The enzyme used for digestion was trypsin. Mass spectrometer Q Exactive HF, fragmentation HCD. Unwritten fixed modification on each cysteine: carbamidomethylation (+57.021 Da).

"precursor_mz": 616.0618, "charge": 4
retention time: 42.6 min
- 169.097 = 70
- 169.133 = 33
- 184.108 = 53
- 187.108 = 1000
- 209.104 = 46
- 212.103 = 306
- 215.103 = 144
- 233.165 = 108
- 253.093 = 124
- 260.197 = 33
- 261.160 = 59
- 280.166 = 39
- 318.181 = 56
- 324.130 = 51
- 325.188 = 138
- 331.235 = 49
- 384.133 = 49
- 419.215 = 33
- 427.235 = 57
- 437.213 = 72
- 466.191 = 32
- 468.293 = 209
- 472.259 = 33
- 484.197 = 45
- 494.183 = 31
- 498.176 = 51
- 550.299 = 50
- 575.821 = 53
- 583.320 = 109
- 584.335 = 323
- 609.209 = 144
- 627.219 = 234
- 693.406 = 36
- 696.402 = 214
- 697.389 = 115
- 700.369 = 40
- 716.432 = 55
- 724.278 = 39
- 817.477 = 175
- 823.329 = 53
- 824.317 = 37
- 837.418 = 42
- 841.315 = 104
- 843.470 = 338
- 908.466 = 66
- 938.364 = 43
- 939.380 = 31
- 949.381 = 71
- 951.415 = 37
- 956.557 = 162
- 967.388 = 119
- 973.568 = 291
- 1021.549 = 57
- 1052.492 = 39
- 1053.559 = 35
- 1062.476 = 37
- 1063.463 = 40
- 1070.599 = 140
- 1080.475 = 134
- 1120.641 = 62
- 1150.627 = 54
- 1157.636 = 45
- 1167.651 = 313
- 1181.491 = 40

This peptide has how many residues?
Residues: 22.

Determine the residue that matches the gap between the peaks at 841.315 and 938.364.
The gap amounts to 97.049; the matching residue is proline (P) at residue mass 97.053.

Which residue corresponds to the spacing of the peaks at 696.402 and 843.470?
Delta = 147.068; match: phenylalanine (F) (residue mass 147.068).

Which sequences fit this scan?
DVENMHDPVSGLPNLFLDHALK (0.99)

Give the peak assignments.
184.108 = PN-CO internal | 187.108 = a2 | 209.104 = HA internal | 212.103 = PN internal | 215.103 = b2 | 233.165 = LF-CO internal | 253.093 = HD internal | 260.197 = y2 | 261.160 = LF internal | 324.130 = DHA internal | 325.188 = LPN internal | 331.235 = y3 | 384.133 = MHD internal | 437.213 = LDHA internal | 468.293 = y4 | 472.259 = PNLF internal | 498.176 = NMHD internal | 575.821 = y10-NH3++ | 583.320 = y5 | 584.335 = y10++ | 696.402 = y6 | 700.369 = PNLFLD internal | 841.315 = b7 | 843.470 = y7 | 938.364 = b8 | 956.557 = y8 | 1070.599 = y9 | 1150.627 = y10-NH3 | 1167.651 = y10 | 1181.491 = b11